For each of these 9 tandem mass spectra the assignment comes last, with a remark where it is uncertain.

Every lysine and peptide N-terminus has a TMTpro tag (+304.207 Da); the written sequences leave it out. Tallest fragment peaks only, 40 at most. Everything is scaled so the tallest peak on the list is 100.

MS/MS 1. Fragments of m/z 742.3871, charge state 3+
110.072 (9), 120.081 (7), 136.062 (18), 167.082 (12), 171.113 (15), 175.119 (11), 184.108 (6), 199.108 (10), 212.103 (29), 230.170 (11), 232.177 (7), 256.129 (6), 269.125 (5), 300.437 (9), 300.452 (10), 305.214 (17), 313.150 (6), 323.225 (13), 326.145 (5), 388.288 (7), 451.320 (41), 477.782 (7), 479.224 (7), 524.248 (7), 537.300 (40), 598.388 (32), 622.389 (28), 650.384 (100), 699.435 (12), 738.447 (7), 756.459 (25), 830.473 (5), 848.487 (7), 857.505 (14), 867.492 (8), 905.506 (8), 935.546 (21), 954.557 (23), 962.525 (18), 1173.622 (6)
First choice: YS(ph)IPTGGPNPTGTFK
P(correct): 0.99
Calculated mass: 2224.1426 Da
Share of listed intensity explained: 72%
Bonds covered: 6 of 14
Protein match: Isoform 6 of Titin (TTN, Q8WZ42-6)
Neutral mass: 2224.139 Da
Explained peaks: {"650.38": "b3-98", "451.32": "y1", "537.30": "b2-98", "598.39": "y2", "212.10": "internal PN", "756.46": "y4", "954.56": "y6", "962.53": "b7-98", "305.21": "intact tag", "171.11": "internal PT-28", "857.51": "y5", "699.44": "y3", "199.11": "internal PT", "905.51": "b6-98", "524.25": "internal PTGGPN", "848.49": "b5-98", "477.78": "y6(2+)", "120.08": "Imm-F", "738.45": "y4-18", "313.15": "internal NPT", "256.13": "internal PTG", "184.11": "internal PN-28", "1173.62": "b9-98", "269.13": "internal GPN", "326.15": "internal GGPN"}

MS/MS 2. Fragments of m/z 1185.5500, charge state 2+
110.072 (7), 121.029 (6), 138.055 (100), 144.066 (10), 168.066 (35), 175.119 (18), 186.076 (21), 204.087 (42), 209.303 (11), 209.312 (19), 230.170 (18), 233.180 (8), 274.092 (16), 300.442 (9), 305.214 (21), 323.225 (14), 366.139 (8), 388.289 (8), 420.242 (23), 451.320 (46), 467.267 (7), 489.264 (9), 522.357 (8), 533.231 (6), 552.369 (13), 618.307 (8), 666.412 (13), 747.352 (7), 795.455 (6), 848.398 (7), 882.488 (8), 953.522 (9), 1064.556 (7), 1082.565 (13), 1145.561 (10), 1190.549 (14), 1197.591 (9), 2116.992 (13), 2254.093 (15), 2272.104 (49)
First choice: DS(ph)EETNIDEASENTK
P(correct): 0.98
Calculated mass: 2369.0769 Da
Share of listed intensity explained: 32%
Bonds covered: 9 of 14
Protein match: Cation channel sperm-associated targeting subunit tau (C2CD6, Q53TS8)
Neutral mass: 2369.085 Da
Explained peaks: {"451.32": "y1", "420.24": "b1", "305.21": "intact tag", "1190.55": "b8-98", "552.37": "y2", "666.41": "y3", "1082.57": "y7", "489.26": "b2-98", "1197.59": "y8", "953.52": "y6", "882.49": "y5", "618.31": "b3-98", "1064.56": "y7-18", "747.35": "b4-98", "848.40": "b5-98", "795.46": "y4"}

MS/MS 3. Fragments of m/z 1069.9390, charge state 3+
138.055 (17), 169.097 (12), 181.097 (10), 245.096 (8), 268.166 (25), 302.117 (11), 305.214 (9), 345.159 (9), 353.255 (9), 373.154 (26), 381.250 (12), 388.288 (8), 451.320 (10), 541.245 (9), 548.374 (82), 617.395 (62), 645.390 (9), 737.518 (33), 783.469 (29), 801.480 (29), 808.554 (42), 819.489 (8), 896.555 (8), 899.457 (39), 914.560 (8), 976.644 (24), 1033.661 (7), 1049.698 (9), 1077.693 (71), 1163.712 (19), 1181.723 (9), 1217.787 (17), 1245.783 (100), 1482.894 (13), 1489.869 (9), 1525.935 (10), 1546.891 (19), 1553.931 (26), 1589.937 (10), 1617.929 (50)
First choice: KAPATPAPM(ox)GAPTLPAVIPSS(ph)PK
P(correct): 0.98
Calculated mass: 3206.7960 Da
Share of listed intensity explained: 84%
Bonds covered: 11 of 22
Protein match: Nascent polypeptide-associated complex subunit alpha, muscle-specific form (NACA, E9PAV3)
Neutral mass: 3206.795 Da
Explained peaks: {"1245.78": "b7", "548.37": "y2", "1077.69": "b5", "617.40": "y3-98", "1617.93": "b11", "808.55": "b2", "899.46": "y5", "737.52": "b1", "801.48": "y5-98", "1553.93": "b11-64", "373.15": "internal APM(ox)G", "268.17": "internal PAV", "976.64": "b4", "1546.89": "b10", "1217.79": "a7", "1482.89": "b10-64", "169.10": "internal AP", "381.25": "internal LPAV", "302.12": "internal PM(ox)G", "1589.94": "a11", "451.32": "y1", "541.25": "internal PAPM(ox)GA", "1489.87": "b9", "1049.70": "a5", "1181.72": "y9-98", "305.21": "intact tag", "914.56": "y6-98", "245.10": "internal PM(ox)"}

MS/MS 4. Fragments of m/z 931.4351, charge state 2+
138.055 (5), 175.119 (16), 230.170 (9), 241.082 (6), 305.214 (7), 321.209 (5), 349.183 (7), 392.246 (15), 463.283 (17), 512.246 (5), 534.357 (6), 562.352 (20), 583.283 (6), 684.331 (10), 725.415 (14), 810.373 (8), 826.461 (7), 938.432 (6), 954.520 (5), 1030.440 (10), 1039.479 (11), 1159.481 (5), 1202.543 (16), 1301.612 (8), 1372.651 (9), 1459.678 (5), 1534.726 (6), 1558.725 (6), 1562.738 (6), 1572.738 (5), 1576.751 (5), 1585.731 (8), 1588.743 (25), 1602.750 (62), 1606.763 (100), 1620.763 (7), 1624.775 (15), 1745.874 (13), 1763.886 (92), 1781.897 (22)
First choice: SAVYTQGS(ph)TAYSSR
P(correct): 0.95
Calculated mass: 1860.8580 Da
Share of listed intensity explained: 32%
Bonds covered: 11 of 13
Protein match: Myomesin-1 (MYOM1, P52179)
Neutral mass: 1860.856 Da
Explained peaks: {"562.35": "b3", "463.28": "b2", "175.12": "y1", "1202.54": "y11-98", "392.25": "b1", "725.42": "b4", "1039.48": "y10-98", "684.33": "y6", "1372.65": "y13-98", "810.37": "y8-98", "1301.61": "y12-98", "305.21": "intact tag", "826.46": "b5", "349.18": "y3", "938.43": "y9-98", "534.36": "a3", "583.28": "y5", "512.25": "y4", "954.52": "b6"}

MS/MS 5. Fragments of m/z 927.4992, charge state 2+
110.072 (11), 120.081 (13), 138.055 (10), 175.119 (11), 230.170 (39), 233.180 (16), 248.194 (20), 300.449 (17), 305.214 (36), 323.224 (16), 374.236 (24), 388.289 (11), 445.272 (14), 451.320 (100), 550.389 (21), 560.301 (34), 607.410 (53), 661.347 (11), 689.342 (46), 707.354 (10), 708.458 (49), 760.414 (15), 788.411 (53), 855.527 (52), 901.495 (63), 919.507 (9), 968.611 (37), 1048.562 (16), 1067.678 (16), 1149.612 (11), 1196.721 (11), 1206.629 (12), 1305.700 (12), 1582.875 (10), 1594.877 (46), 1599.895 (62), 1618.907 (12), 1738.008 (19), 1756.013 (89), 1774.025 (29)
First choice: S(ph)ADEVLFTGVK
P(correct): 0.99
Calculated mass: 1852.9833 Da
Share of listed intensity explained: 57%
Bonds covered: 8 of 10
Protein match: Sorting nexin-5 (SNX5, Q9Y5X3)
Neutral mass: 1852.984 Da
Explained peaks: {"451.32": "y1", "901.50": "b6-98", "788.41": "b5-98", "607.41": "y3", "855.53": "y5", "708.46": "y4", "689.34": "b4-98", "968.61": "y6", "305.21": "intact tag", "560.30": "b3-98", "550.39": "y2", "1067.68": "y7", "1048.56": "b7-98", "445.27": "b2-98", "120.08": "Imm-F", "1305.70": "b10-98", "1206.63": "b9-98", "1196.72": "y8", "1149.61": "b8-98"}

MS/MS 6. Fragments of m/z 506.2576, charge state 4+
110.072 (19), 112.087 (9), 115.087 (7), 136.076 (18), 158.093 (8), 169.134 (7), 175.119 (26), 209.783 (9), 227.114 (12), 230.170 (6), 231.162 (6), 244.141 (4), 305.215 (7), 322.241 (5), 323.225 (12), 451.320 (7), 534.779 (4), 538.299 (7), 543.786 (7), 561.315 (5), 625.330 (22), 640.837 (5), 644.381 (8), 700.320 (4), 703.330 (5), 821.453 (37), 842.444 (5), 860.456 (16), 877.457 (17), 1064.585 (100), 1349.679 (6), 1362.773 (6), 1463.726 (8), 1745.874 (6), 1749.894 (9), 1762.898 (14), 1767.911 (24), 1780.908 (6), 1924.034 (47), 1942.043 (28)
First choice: RNS(ph)TDSRPVSVTYR
P(correct): 0.95
Calculated mass: 2021.0016 Da
Share of listed intensity explained: 52%
Bonds covered: 7 of 13
Protein match: WD repeat-containing protein 20 (WDR20, Q8TBZ3)
Neutral mass: 2021.001 Da
Explained peaks: {"1064.59": "y9", "821.45": "y7", "175.12": "y1", "625.33": "y5", "136.08": "Imm-Y", "860.46": "b5-98", "112.09": "Imm-R-17", "1463.73": "y13-98", "644.38": "b3-98", "158.09": "y1-17", "305.22": "intact tag", "538.30": "y4", "1349.68": "y12-98", "231.16": "b1(2+)", "640.84": "y11(2+)", "244.14": "internal SR"}

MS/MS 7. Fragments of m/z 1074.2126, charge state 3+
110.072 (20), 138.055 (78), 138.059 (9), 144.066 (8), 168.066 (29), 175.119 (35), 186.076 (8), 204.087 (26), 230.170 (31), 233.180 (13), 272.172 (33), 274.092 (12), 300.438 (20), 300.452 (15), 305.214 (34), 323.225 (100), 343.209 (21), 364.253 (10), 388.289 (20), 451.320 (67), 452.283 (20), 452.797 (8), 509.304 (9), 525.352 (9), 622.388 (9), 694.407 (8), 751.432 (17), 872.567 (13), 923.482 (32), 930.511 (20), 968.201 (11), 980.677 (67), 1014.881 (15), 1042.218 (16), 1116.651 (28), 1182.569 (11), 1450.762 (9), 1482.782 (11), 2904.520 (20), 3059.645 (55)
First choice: FGLEGDEESTM(ox)LEESVS(ph)PKK
P(correct): 0.85
Calculated mass: 3219.6080 Da
Share of listed intensity explained: 27%
Bonds covered: 7 of 19
Protein match: Talin-2 (TLN2, Q9Y4G6)
Neutral mass: 3219.616 Da
Explained peaks: {"980.68": "y3", "451.32": "y1", "305.21": "intact tag", "923.48": "b6", "452.28": "b1", "751.43": "b4", "509.30": "b2", "525.35": "y4-98(2+)", "622.39": "b3"}

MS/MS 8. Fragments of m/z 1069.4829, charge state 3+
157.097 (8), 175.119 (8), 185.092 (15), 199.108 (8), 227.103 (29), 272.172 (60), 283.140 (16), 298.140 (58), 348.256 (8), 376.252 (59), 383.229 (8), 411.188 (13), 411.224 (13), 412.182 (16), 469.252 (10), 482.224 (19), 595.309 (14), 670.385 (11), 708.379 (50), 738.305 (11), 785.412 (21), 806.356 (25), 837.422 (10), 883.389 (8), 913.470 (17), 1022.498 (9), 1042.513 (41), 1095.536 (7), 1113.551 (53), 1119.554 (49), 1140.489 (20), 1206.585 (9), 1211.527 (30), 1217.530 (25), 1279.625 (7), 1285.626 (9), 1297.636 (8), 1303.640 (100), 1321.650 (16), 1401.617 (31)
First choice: APS(ph)QDQEAPSPEALPSPGQEPAAGAS(ph)PR
P(correct): 0.99
Calculated mass: 3205.4291 Da
Share of listed intensity explained: 94%
Bonds covered: 9 of 27
Protein match: Striated muscle preferentially expressed protein kinase (SPEG, Q15772)
Neutral mass: 3205.427 Da
Explained peaks: {"1303.64": "y14-98", "272.17": "y2", "376.25": "b1", "298.14": "internal EAP", "1113.55": "b8-98", "708.38": "y8-98", "1119.55": "y12-98", "1042.51": "b7-98", "1401.62": "y14", "1211.53": "b8", "227.10": "internal PE", "1217.53": "y12", "806.36": "y8", "785.41": "b5-98", "1140.49": "b7", "482.22": "internal PSPEA", "913.47": "b6-98", "412.18": "internal PGQE", "283.14": "internal PGQ", "185.09": "internal PS", "595.31": "internal PSPEAL", "411.19": "internal PSPE", "411.22": "internal PEAL", "670.39": "b4-98", "469.25": "y5-98", "837.42": "y9-98", "1022.50": "y11-98", "1206.59": "y13-98", "157.10": "internal PS-28", "199.11": "internal PE-28", "175.12": "y1", "1297.64": "b10-98", "883.39": "b5", "348.26": "a1"}

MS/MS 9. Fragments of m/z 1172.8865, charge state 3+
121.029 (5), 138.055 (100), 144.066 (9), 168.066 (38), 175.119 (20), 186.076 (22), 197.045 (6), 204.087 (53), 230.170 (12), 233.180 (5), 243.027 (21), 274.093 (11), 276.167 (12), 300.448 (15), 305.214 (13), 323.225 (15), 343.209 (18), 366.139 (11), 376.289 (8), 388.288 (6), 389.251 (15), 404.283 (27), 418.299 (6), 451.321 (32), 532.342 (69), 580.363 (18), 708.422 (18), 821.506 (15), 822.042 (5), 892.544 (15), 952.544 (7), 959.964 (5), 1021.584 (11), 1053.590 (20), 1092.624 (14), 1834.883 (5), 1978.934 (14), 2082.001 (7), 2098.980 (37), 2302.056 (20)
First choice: VQPPPETPAEEEM(ox)ET(ph)ETEAEALQEK
P(correct): 0.45
Competing matches: VQPPPETPAEEEM(ox)ETET(ph)EAEALQEK (0.40); VQPPPET(ph)PAEEEM(ox)ETETEAEALQEK (0.05)
Same sequence; the site is what is uncertain.
Protein match: Proline-, glutamic acid- and leucine-rich protein 1 (PELP1, Q8IZL8)
Neutral mass: 3515.638 Da
Explained peaks, assuming the first: {"532.34": "b2", "451.32": "y1", "404.28": "b1", "1053.59": "b7", "580.36": "y2", "708.42": "y3", "892.54": "y5", "821.51": "y4", "1092.62": "y7", "305.21": "intact tag", "1021.58": "y6", "376.29": "a1", "952.54": "b6"}

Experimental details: The sample derives from Homo sapiens. Digestion of the proteins employed trypsin. The instrument used was Q Exactive HF-X. Peaks come from MaxQuant's processed lists, in which most multiply charged fragments are given as 1+.